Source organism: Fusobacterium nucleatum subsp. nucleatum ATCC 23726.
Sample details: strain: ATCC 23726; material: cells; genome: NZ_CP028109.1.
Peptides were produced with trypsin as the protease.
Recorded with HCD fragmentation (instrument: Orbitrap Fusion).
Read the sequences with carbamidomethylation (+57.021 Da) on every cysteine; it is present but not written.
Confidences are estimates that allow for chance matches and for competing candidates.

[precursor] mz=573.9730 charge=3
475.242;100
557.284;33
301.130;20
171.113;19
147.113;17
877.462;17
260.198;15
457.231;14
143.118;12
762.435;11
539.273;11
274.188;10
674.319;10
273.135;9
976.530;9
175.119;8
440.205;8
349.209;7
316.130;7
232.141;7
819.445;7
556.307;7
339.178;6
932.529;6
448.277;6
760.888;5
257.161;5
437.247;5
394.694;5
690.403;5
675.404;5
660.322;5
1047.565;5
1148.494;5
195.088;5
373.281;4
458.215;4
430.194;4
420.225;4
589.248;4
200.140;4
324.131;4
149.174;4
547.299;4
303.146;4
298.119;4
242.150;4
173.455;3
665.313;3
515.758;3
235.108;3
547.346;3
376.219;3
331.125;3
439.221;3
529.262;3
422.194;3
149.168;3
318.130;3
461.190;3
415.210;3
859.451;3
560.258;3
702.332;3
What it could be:
1. AKGHEHQLETTDILK | 0.99
Modified residues: none
Molecular formula: C74H122N22O25
Precursor error: +1.2 ppm
Cleavages seen: 9 of 14
Order not shown by the fragments: A1-K2, H4-H6, T10-D12
Identified fragments:
475.242;100 none
557.284;33 none
301.130;20 none
171.113;19 none
147.113;17 y1
877.462;17 none
260.198;15 y2
457.231;14 none
143.118;12 none
762.435;11 none
539.273;11 none
274.188;10 none
674.319;10 b12²⁺
273.135;9 none
976.530;9 none
175.119;8 none
440.205;8 none
349.209;7 none
316.130;7 none
232.141;7 none
819.445;7 y7
556.307;7 none
339.178;6 none
932.529;6 y8
448.277;6 none
760.888;5 y13²⁺
257.161;5 b3
437.247;5 none
394.694;5 b7²⁺
690.403;5 y6
675.404;5 none
660.322;5 b6
1047.565;5 none
1148.494;5 none
195.088;5 none
373.281;4 y3
458.215;4 none
430.194;4 none
420.225;4 none
589.248;4 none
200.140;4 b2
324.131;4 internal-GHE
149.174;4 none
547.299;4 none
303.146;4 none
298.119;4 none
242.150;4 none
173.455;3 none
665.313;3 b12-H2O²⁺
515.758;3 b9²⁺
235.108;3 none
547.346;3 none
376.219;3 none
331.125;3 none
439.221;3 none
529.262;3 none
422.194;3 none
149.168;3 none
318.130;3 internal-TTD
461.190;3 internal-GHEH
415.210;3 none
859.451;3 none
560.258;3 none
702.332;3 none